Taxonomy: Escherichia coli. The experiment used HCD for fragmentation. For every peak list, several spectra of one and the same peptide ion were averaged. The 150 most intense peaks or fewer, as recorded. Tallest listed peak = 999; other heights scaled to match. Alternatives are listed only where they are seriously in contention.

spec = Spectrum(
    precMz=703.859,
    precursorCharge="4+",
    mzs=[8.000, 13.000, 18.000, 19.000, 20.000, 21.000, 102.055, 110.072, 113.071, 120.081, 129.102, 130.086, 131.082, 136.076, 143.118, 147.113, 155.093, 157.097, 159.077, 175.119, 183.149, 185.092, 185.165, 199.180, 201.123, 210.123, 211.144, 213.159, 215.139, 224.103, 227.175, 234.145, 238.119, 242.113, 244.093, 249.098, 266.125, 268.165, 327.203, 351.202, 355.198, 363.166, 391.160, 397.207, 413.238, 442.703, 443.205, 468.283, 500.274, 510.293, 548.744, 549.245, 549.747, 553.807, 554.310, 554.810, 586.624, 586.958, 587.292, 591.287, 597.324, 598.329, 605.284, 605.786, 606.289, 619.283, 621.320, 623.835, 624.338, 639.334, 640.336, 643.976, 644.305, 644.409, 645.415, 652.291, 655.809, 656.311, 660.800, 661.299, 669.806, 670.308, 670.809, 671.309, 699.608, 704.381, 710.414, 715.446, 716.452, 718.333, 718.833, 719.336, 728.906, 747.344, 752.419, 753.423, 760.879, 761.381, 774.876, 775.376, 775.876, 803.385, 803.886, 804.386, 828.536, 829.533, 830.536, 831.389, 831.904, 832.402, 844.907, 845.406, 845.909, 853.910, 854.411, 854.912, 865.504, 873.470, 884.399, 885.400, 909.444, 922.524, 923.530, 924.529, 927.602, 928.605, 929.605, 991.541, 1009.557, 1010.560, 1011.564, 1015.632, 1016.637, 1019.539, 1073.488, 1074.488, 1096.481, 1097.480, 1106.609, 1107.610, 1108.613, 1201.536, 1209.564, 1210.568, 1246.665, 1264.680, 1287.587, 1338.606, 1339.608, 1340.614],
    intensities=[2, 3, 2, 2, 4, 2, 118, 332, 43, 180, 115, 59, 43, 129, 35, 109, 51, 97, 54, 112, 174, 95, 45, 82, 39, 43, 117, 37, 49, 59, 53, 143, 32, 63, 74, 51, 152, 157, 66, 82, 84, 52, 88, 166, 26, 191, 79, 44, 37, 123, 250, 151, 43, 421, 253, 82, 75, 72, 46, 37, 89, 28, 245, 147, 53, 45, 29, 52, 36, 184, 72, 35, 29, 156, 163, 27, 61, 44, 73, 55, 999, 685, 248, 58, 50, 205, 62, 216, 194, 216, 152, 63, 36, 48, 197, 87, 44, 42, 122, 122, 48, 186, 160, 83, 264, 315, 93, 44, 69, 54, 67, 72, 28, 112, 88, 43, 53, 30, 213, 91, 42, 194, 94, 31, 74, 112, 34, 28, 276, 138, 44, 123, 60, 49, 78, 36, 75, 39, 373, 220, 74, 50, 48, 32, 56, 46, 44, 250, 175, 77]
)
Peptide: HQAFREDPDLEPLGTPSGLIEIYSK (high, 99%)
Bond coverage: 18 of 24
Protein match: Trimethylamine-N-oxide reductase 1 (torA, P33225)
Position in protein: 632-656
Organism: Escherichia coli
Residues the ladder does not order: H1-Q2, A3-D7, P8-D9
Interpreted peaks: 147.11 -> y1; 234.15 -> y2; 397.21 -> y3; 510.29 -> y4; 639.33 -> y5; 752.42 -> y6; 865.50 -> y7; 922.52 -> y8; 1009.56 -> y9; 1106.61 -> y10; 553.81 -> y10++; 1264.68 -> y12; 266.13 -> b2; 884.40 -> b7; 442.70 -> b7++; 1096.48 -> b9; 548.74 -> b9++; 1209.56 -> b10; 605.28 -> b10++; 1338.61 -> b11; 669.81 -> b11++; 718.33 -> b12++; 774.88 -> b13++; 803.39 -> b14++; 853.91 -> b15++; 129.10 -> y1-H2O; 130.09 -> y1-NH3; 621.32 -> y5-H2O; 991.54 -> y9-H2O; 1246.67 -> y12-H2O; 623.84 -> y12-H2O++; 728.91 -> y14-H2O++; 249.10 -> b2-NH3; 660.80 -> b11-H2O++; 844.91 -> b15-H2O++; 699.61 -> prec-NH3++++; 131.08 -> int(GT-CO); 157.10 -> int(PS-CO); 159.08 -> int(GT); 183.15 -> int(PL-CO); 185.09 -> int(PS); 199.18 -> int(LI-CO); 211.14 -> int(PL); 224.10 -> int(PSG-H2O); 227.18 -> int(LI); 242.11 -> int(PSG); 268.17 -> int(PLG); 355.20 -> int(PSGL); 413.24 -> int(GLIE); 468.28 -> int(PSGLI); 597.32 -> int(PSGLIE); 102.06 -> imm. E; 110.07 -> imm. H; 120.08 -> imm. F; 136.08 -> imm. Y; 443.21 -> b7++ isotope; 549.25 -> b9++ isotope; 549.75 -> b9++ 2nd isotope; 554.31 -> y10++ isotope; 554.81 -> y10++ 2nd isotope; 598.33 -> int(PSGLIE) isotope; 605.79 -> b10++ isotope; 606.29 -> b10++ 2nd isotope; 624.34 -> y12-H2O++ isotope; 640.34 -> y5 isotope; 661.30 -> b11-H2O++ isotope; 670.31 -> b11++ isotope; 670.81 -> b11++ 2nd isotope; 671.31 -> b11++ 3rd isotope; 718.83 -> b12++ isotope; 719.34 -> b12++ 2nd isotope; 753.42 -> y6 isotope; 775.38 -> b13++ isotope; 775.88 -> b13++ 2nd isotope; 803.89 -> b14++ isotope; 804.39 -> b14++ 2nd isotope; 845.41 -> b15-H2O++ isotope; 845.91 -> b15-H2O++ 2nd isotope; 854.41 -> b15++ isotope; 854.91 -> b15++ 2nd isotope; 885.40 -> b7 isotope; 923.53 -> y8 isotope; 924.53 -> y8 2nd isotope; 1010.56 -> y9 isotope; 1011.56 -> y9 2nd isotope; 1097.48 -> b9 isotope; 1107.61 -> y10 isotope; 1108.61 -> y10 2nd isotope; 1210.57 -> b10 isotope; 1339.61 -> b11 isotope; 1340.61 -> b11 2nd isotope